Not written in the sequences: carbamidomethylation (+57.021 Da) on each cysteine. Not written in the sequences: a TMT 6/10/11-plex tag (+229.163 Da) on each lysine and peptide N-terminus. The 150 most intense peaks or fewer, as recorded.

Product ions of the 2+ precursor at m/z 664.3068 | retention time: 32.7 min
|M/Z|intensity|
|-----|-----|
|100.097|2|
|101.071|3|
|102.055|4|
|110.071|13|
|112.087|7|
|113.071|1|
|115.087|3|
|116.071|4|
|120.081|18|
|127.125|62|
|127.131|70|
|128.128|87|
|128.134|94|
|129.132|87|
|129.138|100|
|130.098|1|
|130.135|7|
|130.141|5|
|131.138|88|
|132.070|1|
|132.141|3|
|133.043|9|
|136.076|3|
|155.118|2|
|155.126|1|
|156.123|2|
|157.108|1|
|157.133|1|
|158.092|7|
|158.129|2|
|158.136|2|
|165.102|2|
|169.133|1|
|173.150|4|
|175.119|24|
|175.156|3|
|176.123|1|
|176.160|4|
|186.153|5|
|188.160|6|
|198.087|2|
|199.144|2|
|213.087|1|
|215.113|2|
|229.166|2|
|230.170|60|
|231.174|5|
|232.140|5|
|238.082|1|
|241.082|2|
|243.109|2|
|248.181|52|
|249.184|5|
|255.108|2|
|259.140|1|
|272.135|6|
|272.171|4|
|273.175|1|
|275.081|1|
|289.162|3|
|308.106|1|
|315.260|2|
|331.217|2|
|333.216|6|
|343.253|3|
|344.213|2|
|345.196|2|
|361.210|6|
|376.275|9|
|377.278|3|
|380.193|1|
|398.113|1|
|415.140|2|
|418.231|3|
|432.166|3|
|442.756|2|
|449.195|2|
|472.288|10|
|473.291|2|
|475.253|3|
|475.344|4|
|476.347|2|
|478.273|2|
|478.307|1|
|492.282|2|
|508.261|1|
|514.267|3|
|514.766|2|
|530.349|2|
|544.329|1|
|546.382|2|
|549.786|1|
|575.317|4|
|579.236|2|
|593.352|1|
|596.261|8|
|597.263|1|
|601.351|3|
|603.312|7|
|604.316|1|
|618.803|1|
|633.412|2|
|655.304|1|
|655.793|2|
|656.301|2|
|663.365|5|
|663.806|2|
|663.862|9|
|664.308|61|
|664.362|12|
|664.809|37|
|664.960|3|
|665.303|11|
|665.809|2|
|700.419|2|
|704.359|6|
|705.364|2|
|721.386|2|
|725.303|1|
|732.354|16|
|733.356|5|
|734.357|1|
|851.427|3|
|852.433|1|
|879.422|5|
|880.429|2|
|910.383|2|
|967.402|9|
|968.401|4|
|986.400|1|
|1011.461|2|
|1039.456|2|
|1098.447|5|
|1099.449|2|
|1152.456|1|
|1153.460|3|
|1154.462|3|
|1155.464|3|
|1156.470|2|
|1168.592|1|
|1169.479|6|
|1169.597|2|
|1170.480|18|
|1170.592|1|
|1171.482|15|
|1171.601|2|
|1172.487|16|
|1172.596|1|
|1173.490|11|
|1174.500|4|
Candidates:
#1 MGGQEFCNR: 99%
Intensity explained: 72%; Organism: Oreochromis niloticus; Observed mass: 1326.599 Da; Order taken from the database: none
Annotation: 175.12 -> y_1; 289.16 -> y_2; 449.20 -> y_3; 596.26 -> y_4; 725.30 -> y_5; 910.38 -> y_7; 967.40 -> y_8; 361.21 -> b_1; 418.23 -> b_2; 475.25 -> b_3; 603.31 -> b_4; 732.35 -> b_5; 879.42 -> b_6; 1039.46 -> b_7; 157.11 -> y_1-H2O; 158.09 -> y_1-NH3; 272.14 -> y_2-NH3; 432.17 -> y_3-NH3; 579.24 -> y_4-NH3; 333.22 -> a_1; 575.32 -> a_4; 704.36 -> a_5; 851.43 -> a_6; 1011.46 -> a_7; 655.30 -> precursor-H2O²⁺; 655.79 -> precursor-NH3²⁺; 664.31 -> precursor²⁺; 243.11 -> internal-GGQ; 101.07 -> Q immonium; 102.06 -> E immonium; 112.09 -> R-NH3 immonium; 120.08 -> F immonium; 133.04 -> C(cam) immonium; 230.17 -> cleaved tag; 127.13 -> reporter; 127.13 -> reporter; 128.13 -> reporter; 128.13 -> reporter; 129.13 -> reporter; 129.14 -> reporter; 130.14 -> reporter; 130.14 -> reporter; 131.14 -> reporter; 132.14 -> reporter iso1; 176.12 -> y_1 iso1; 231.17 -> cleaved tag iso1; 597.26 -> y_4 iso1; 604.32 -> b_4 iso1; 656.30 -> precursor-NH3²⁺ iso1; 664.81 -> precursor²⁺ iso1; 705.36 -> a_5 iso1; 733.36 -> b_5 iso1; 734.36 -> b_5 iso2; 852.43 -> a_6 iso1; 880.43 -> b_6 iso1; 968.40 -> y_8 iso1

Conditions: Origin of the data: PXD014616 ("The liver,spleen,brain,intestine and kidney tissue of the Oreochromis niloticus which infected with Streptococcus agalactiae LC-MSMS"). Taxonomy: Oreochromis niloticus niloticus. Digested with trypsin. Instrument: Q Exactive; fragmentation: HCD.